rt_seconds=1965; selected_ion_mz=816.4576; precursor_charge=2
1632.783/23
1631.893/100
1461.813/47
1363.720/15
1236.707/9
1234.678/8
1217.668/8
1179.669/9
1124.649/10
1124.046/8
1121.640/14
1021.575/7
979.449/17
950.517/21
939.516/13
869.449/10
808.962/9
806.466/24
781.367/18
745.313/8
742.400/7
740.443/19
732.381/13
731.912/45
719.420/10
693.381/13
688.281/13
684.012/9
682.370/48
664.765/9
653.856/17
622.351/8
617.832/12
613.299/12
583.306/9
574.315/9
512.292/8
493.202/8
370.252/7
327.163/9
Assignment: AVVGAGGGLGSLALQYAK (90%)
Modifications: none
Formula: C73H122N20O22
Calculated monoisotopic mass: 1630.9043 Da
Mass error: -2.2 ppm
Matched intensity: 47%
Bonds covered: 7 of 17
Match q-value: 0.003
Protein: alcohol dehydrogenase (PDIGIT_LOCUS2029, A0A9W4U311)
Residues: 177-194
Species: Periconia digitata
Precursor neutral mass: 1630.901 Da
Cleavage: one end was not made by the enzyme
Peak identities: 512.292 b(7), 617.832 y(13)²⁺, 622.351 y(5), 682.370 b(9), 693.381 y(6), 806.466 y(7), 939.516 b(12), 950.517 y(9), 1217.668 y(13)-NH3, 1234.678 y(13), 1461.813 y(16), 1631.893 prec

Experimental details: The sample was sourced from Periconia digitata. Sample details: strain: Y3 (CNCM I-4278); material: mycelium. Proteins were subjected to digestion with trypsin. These spectra were measured on timsTOF Pro.